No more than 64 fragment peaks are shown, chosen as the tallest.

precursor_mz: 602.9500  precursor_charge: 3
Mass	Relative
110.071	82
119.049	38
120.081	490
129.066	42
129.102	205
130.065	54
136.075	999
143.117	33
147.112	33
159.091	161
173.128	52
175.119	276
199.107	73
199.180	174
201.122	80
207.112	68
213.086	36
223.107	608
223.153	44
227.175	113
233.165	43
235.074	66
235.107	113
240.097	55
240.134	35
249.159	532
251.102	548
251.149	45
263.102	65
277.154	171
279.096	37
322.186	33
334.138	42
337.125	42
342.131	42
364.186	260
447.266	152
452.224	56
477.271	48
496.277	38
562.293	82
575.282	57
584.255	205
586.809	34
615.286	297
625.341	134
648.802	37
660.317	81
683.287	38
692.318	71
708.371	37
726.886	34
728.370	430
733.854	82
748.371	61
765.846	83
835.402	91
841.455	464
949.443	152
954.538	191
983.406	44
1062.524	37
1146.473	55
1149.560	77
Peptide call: YLFSM[Oxidation]SLNSWDGSKR
Confidence: 0.90
Theoretical neutral mass: 1805.8407 Da
Share of listed intensity explained: 41%
Cleavages seen: 11 of 14
Protein match: C-type lectin domain family 7 member A (CLEC7A, Q9BXN2)
Location: 132-146
Order taken from the database: Y1-L2, G12-K14
Peak identities: 175.119 (y1); 447.266 (y4); 562.293 (y5); 748.371 (y6); 835.402 (y7); 949.443 (y8); 1062.524 (y9); 1149.560 (y10); 575.282 (y10^2); 648.802 (y11^2); 692.318 (y12^2); 765.846 (y13^2); 277.154 (b2); 660.317 (y12-CH4SO^2); 733.854 (y13-CH4SO^2); 249.159 (a2); 120.081 (imm(F)); 136.075 (imm(Y)); 159.091 (imm(W))

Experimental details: The analysed material came from Homo sapiens. Experimental condition: material: urine; clinical group: healthy; extract: protein fraction (ultrafiltration retentate, digested); fraction: fraction 6; method: LC-MS/MS, Q Exactive. MS2 fragmentation method: HCD.